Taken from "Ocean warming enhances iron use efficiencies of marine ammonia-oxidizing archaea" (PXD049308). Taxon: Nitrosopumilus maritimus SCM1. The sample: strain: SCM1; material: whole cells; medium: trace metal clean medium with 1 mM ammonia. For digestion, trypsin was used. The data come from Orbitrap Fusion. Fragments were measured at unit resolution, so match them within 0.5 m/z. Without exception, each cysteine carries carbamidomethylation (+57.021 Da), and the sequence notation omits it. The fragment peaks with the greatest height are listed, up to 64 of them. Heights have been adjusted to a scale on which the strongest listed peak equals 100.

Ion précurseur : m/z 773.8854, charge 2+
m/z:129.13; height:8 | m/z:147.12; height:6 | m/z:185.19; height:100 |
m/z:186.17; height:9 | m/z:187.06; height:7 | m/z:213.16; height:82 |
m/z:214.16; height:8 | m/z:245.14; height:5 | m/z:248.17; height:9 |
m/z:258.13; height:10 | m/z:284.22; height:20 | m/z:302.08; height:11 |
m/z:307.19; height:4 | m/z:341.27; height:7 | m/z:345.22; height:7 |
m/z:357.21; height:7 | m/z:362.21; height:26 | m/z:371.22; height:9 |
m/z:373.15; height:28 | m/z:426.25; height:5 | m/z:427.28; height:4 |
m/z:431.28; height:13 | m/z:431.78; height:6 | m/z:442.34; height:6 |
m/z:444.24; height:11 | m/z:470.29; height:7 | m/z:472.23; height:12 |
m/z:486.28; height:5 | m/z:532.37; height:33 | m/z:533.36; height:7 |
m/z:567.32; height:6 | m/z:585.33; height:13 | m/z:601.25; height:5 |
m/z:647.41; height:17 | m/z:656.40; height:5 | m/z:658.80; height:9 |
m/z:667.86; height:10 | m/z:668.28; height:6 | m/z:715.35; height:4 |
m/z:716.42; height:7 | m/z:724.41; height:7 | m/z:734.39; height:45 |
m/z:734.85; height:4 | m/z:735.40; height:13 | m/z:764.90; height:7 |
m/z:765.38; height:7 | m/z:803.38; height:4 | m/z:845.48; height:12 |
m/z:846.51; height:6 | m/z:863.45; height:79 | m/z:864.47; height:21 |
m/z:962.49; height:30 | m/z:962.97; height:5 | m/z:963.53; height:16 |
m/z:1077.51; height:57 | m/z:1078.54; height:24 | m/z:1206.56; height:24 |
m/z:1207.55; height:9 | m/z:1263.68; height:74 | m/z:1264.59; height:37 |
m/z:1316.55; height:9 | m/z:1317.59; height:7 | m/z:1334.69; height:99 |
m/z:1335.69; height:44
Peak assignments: 129.13 (y1-H2O); 147.12 (y1); 185.19 (a2); 213.16 (b2); 248.17 (y2); 284.22 (b3); 341.27 (b4); 345.22 (y3-NH3); 362.21 (y3); 442.34 (a5); 470.29 (b5); 532.37 (y5); 533.36 (y5 iso1); 567.32 (b6-H2O); 585.33 (b6); 647.41 (y6); 656.40 (a7); 658.80 (y13-H2O++); 667.86 (y13++); 715.35 (y14-H2O++); 716.42 (y7-H2O); 724.41 (y14++); 734.39 (y7); 764.90 (p-H2O++); 845.48 (y8-H2O); 846.51 (y8-H2O iso1); 863.45 (y8); 864.47 (y8 iso1); 962.49 (y9); 1077.51 (y10); 1078.54 (y10 iso1); 1206.56 (y11); 1207.55 (y11 iso1); 1263.68 (y12); 1264.59 (y12 iso1); 1316.55 (y13-H2O); 1334.69 (y13); 1335.69 (y13 iso1)
Possible sequences:
#1 VLAGEDVESDGINTK 0.99
Chemical formula: C64H107N17O27
Calculated mass: 1545.7522 Da
Precursor error: +2.6 ppm
Cleavages seen: 13 of 14
Protein match: Alanine--tRNA ligase (alaS, A9A565)
Order taken from the database: G11-I12